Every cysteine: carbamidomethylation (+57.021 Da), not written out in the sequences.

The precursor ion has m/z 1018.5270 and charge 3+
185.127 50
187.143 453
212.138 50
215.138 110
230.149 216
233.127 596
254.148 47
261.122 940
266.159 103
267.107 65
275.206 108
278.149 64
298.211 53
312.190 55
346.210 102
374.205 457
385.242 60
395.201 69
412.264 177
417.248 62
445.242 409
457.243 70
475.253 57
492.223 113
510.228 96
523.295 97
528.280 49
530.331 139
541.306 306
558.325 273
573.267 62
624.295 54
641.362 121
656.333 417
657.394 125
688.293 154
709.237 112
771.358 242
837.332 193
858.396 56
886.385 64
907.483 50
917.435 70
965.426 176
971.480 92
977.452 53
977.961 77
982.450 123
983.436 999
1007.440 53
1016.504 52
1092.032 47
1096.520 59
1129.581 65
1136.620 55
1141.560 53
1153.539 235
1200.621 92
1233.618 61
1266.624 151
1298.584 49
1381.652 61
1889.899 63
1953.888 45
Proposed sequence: TLPYIALVTKPGVTM[Oxidation]ADLGIPDDN[Deamidated]EHKK
Estimated confidence: 80%
Runners-up: TLPYIALVTKP[Oxidation]GVTMADLGIPDDN[Deamidated]EHKK (prob. 20%)
Protein: Uncharacterized protein (Fjoh_0984, A5FL98)
Location: 68-95
Precursor neutral mass: 3052.559 Da
Identified fragments, assuming the first: y8 = 983.436, int. PY = 261.122, int. PY-CO = 233.127, int. LPY = 374.205, a2 = 187.143, y5 = 656.333, int. PYIA = 445.242, y4 = 541.306, int. PYIAL = 558.325, y6 = 771.358, y10 = 1153.539, int. TK = 230.149, y3 = 412.264, y8-H2O = 965.426, y11 = 1266.624, int. PYIALV = 657.394, b6-H2O = 641.362, y8++ = 492.223, int. PDDN[Deamidated]EH = 709.237, b2 = 215.138, y2 = 275.206, int. HK = 266.159, y4-H2O = 523.295, int. N[Deamidated]EHK = 510.228, y18++ M+1 = 977.961, b4-H2O = 457.243, int. EHK = 395.201, int. EH = 267.107, y7 = 886.385, int. PGVTM[Oxidation]A = 573.267, y23++ = 1233.618, y12 = 1381.652, int. ALVT = 385.242, y9 = 1096.520, b4 = 475.253, b3 = 312.190, y21++ = 1141.560, y18++ = 977.452, int. IAL = 298.211, int. IA = 185.127, int. TK-H2O = 212.138, int. PGV = 254.148, y20++ = 1092.032

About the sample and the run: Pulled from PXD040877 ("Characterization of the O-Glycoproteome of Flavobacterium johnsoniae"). Material from Flavobacterium johnsoniae UW101 was analysed. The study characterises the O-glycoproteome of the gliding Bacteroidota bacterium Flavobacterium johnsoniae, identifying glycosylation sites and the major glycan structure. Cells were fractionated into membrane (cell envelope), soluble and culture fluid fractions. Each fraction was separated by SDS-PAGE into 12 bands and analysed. Sample conditions: strain: UW101; material: soluble fraction; extract: SDS-PAGE gel bands, trypsin digest. Digestion was done with trypsin. Data were collected on Orbitrap Fusion Lumos.